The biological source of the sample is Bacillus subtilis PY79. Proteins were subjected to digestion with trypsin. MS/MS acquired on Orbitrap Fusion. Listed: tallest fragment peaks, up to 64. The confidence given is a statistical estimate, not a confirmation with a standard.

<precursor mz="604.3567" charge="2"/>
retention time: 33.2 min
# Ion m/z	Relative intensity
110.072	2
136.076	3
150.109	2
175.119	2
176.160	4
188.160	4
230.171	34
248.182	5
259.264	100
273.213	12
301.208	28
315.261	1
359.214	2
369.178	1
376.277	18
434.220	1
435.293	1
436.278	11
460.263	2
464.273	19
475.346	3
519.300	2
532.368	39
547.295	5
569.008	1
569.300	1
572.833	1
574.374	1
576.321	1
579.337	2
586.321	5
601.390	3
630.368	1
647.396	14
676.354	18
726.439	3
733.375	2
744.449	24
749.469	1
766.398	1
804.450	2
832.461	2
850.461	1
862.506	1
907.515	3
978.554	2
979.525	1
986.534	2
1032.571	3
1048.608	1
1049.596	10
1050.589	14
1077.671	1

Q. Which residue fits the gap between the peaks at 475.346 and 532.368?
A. The observed gap, 57.022, agrees with the residue mass of glycine (G), 57.021.

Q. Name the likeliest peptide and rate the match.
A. (tmt)-AYPN(deam)GVK(tmt)
Certainty: 99%

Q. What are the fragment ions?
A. 376.277 (y1), 475.346 (y2), 532.368 (y3), 647.396 (y4), 744.449 (y5), 907.515 (y6), 301.208 (b1), 464.273 (b2), 676.354 (b4), 733.375 (b5), 630.368 (y4-NH3), 273.213 (a1), 436.278 (a2), 369.178 (int(PN(deam)GV)), 136.076 (imm. Y), 230.171 (tag ion)

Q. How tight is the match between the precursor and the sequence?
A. That is an error of -2.1 ppm, since the calculated m/z is 604.3580.

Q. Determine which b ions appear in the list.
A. b1, b2, b4 and b5.

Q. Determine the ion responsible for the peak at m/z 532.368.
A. Identity of m/z 532.368: y3 - the last 3 residues (GVK), charge 1+.

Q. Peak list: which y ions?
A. y1, y2, y3, y4, y5 and y6.